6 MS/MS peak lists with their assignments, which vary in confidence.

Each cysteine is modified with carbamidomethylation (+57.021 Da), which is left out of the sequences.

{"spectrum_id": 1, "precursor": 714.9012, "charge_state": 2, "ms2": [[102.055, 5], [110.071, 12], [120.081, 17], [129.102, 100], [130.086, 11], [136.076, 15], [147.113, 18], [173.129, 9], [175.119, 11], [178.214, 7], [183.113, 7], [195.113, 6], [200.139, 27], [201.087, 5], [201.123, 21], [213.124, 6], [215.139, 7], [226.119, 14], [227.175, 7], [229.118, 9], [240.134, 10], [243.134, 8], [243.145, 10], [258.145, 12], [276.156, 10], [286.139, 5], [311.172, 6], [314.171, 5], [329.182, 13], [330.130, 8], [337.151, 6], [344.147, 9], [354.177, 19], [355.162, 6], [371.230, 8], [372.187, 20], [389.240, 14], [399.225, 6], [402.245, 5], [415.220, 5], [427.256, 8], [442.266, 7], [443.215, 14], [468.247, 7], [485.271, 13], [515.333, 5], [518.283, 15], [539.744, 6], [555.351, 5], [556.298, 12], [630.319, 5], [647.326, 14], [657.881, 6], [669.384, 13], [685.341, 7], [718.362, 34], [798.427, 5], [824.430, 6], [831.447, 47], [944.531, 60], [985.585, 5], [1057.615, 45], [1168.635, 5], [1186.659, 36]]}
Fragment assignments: 147.113 y1 +K; 276.156 y2 +E; 389.240 y3 +L; 518.283 y4 +E; 647.326 y5 +E; 718.362 y6 +A; 831.447 y7 +L; 944.531 y8 +I; 1057.615 y9 +I; 1186.659 y10 +E; 657.881 y11++ +K; 129.102 y1-H2O; 130.086 y1-NH3; 258.145 y2-H2O; 371.230 y3-H2O; 201.087 int AE; 215.139 int EI-CO; 227.175 int II; 243.134 int EI; 314.171 int LAE; 330.130 int AEE; 427.256 int ILAE; 443.215 int LAEE; 102.055 Imm-E
Best hit: (ac)-AKEIILAEELEK selected as M+1
Confidence: 90%
Molecular formula: C64H110N14O22
Bond coverage: 11 of 11
Precursor neutral mass: 1427.788 Da (M+1 peak)

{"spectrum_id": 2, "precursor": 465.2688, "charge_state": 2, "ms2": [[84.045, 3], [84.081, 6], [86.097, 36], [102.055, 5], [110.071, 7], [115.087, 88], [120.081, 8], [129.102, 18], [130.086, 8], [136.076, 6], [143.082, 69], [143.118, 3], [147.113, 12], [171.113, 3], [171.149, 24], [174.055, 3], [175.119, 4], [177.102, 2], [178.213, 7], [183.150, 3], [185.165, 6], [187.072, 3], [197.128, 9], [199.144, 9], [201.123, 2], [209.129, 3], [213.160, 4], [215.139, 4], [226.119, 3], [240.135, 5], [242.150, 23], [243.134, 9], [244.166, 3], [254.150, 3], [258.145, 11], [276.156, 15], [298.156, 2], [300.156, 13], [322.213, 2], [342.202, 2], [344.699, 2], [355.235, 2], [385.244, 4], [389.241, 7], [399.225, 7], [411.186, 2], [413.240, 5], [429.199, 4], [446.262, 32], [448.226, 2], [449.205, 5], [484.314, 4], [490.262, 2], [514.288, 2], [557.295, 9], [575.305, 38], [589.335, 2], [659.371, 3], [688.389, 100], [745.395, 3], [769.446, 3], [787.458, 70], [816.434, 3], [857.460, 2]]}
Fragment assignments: 147.113 y1 +K; 276.156 y2 +E; 389.241 y3 +L; 446.262 y4 +G; 575.305 y5 +E; 688.389 y6 +L; 344.699 y6++; 787.458 y7 +V; 129.102 y1-H2O; 130.086 y1-NH3; 258.145 y2-H2O; 557.295 y5-H2O; 769.446 y7-H2O; 213.160 a2; 143.118 int GL-CO; 171.113 int GL; 187.072 int EG; 215.139 int LE-CO; 243.134 int LE; 300.156 int LEG; 342.202 int VLE; 399.225 int VLEG; 413.240 int LEGL; 429.199 int EGLE; 84.045 Imm-E-H2O; 84.081 Imm-K-NH3; 86.097 Imm-L/I; 102.055 Imm-E
Best hit: (ac)-VVLEGLEK selected as M+1
Confidence: 90%
Molecular formula: C42H73N9O14
Bond coverage: 7 of 7
Precursor neutral mass: 928.523 Da (M+1 peak)

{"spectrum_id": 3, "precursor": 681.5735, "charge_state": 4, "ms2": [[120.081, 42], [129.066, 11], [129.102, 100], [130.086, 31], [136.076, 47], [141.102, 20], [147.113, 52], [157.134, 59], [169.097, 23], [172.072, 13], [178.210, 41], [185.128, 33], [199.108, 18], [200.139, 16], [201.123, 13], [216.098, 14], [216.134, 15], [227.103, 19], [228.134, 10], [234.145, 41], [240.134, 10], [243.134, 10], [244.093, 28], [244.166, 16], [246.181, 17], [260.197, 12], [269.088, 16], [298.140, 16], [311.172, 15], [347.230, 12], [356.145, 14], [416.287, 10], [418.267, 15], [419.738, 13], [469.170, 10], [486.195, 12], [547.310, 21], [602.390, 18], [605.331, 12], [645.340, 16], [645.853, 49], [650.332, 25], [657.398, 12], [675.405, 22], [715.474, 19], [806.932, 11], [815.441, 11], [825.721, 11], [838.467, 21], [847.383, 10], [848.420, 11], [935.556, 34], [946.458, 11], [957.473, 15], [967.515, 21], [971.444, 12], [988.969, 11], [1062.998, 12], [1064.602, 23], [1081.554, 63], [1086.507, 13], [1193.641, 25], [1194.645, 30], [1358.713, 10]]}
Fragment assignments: 147.113 y1 +K; 234.145 y2 +S; 347.230 y3 +L; 418.267 y4 +A; 547.310 y5 +E; 675.405 y6 +K; 838.467 y7 +Y; 419.738 y7++; 967.515 y8 +E; 1081.554 y9 +N; 1194.645 y10 +I; 988.969 y16++; 185.128 b2 +IA; 129.102 y1-H2O; 130.086 y1-NH3; 216.134 y2-H2O; 201.123 y4-NH3++; 657.398 y6-H2O; 157.134 a2; 129.066 int AG; 172.072 int GN; 200.139 int IN-CO; 216.098 int NE-CO; 228.134 int IN; 244.093 int NE; 120.081 Imm-F; 136.076 Imm-Y
Best hit: IAGNNEFNM(ox)DKDYINEYKEALSK selected as M+1
Confidence: 85%
Molecular formula: C118H180N30O42S
Bond coverage: 12 of 22
Precursor neutral mass: 2722.265 Da (M+1 peak)

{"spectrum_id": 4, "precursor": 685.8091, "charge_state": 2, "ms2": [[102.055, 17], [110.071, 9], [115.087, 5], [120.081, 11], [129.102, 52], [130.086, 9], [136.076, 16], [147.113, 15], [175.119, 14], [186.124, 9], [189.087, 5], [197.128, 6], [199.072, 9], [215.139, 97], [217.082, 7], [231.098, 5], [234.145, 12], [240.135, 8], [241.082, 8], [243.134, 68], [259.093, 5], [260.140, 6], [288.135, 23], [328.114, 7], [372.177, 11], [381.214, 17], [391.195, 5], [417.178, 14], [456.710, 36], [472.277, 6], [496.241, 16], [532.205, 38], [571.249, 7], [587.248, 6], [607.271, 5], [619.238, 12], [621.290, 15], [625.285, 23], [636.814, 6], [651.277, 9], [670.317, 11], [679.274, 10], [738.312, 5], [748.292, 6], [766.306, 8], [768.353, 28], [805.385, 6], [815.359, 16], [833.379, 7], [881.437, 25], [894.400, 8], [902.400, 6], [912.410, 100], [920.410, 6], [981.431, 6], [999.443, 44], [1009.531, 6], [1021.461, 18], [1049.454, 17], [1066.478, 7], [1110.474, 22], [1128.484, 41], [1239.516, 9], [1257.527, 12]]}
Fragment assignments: 147.113 y1 +K; 912.410 y7; 456.710 y7++; 1128.484 y9 +TN(deam); 1257.527 y10 +E; 243.134 b2 +LE; 1110.474 b9; 129.102 y1-H2O; 130.086 y1-NH3; 894.400 y7-H2O; 1239.516 y10-H2O; 215.139 a2; 636.814 precursor-H3PO4++; 102.055 Imm-E
Best hit: LETN(deam)S(ph)ENKLNK
Confidence: 85%
Molecular formula: C53H92N15O25P
Bond coverage: 5 of 10
Precursor neutral mass: 1369.604 Da

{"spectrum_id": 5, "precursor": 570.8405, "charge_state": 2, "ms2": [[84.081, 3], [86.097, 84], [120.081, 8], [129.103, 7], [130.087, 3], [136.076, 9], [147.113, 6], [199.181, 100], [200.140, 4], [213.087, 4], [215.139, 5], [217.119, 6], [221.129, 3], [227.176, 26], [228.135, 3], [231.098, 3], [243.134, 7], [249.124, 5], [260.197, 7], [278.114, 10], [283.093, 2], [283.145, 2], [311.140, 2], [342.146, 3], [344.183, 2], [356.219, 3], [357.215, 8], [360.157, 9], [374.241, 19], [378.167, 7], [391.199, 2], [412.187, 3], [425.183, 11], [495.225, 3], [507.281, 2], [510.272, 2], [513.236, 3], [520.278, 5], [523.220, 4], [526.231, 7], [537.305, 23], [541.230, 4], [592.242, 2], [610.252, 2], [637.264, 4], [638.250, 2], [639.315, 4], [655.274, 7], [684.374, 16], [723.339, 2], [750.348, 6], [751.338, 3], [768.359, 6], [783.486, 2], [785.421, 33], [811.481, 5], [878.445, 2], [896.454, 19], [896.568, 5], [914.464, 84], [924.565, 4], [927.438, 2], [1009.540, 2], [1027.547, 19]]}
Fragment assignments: 147.113 y1 +K; 914.464 y7; 1027.547 y8 +I; 227.176 b2 +LI; 374.241 b3 +F; 537.305 b4 +Y; 129.103 y1-H2O; 130.087 y1-NH3; 896.454 y7-H2O; 1009.540 y8-H2O; 356.219 b3-H2O; 199.181 a2; 283.145 int FY-CO; 311.140 int FY; 357.215 int N(deam)IK; 412.187 int FYT; 84.081 Imm-K-NH3; 86.097 Imm-L/I; 120.081 Imm-F; 136.076 Imm-Y
Best hit: LIFYTN(deam)IKK
Confidence: 90%
Molecular formula: C56H89N11O14
Bond coverage: 5 of 8
Precursor neutral mass: 1139.666 Da

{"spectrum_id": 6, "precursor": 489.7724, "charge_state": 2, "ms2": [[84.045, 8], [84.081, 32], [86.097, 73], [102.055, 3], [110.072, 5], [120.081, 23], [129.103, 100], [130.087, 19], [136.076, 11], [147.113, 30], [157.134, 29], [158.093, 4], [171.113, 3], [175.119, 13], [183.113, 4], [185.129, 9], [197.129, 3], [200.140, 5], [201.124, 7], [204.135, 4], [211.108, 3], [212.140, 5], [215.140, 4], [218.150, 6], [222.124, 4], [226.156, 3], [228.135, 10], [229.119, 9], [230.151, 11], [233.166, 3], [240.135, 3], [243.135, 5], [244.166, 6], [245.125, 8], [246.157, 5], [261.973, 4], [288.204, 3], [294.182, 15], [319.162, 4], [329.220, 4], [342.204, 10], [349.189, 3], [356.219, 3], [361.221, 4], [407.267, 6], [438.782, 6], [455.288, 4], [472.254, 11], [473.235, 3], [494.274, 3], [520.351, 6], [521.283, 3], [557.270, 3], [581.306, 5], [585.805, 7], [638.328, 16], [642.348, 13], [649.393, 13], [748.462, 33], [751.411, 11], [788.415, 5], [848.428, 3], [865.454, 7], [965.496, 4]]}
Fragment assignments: nothing assigned
Best hit: unidentified
Precursor neutral mass: 977.530 Da

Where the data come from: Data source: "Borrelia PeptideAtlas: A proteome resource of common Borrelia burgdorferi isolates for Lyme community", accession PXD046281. Sample species: Borreliella burgdorferi. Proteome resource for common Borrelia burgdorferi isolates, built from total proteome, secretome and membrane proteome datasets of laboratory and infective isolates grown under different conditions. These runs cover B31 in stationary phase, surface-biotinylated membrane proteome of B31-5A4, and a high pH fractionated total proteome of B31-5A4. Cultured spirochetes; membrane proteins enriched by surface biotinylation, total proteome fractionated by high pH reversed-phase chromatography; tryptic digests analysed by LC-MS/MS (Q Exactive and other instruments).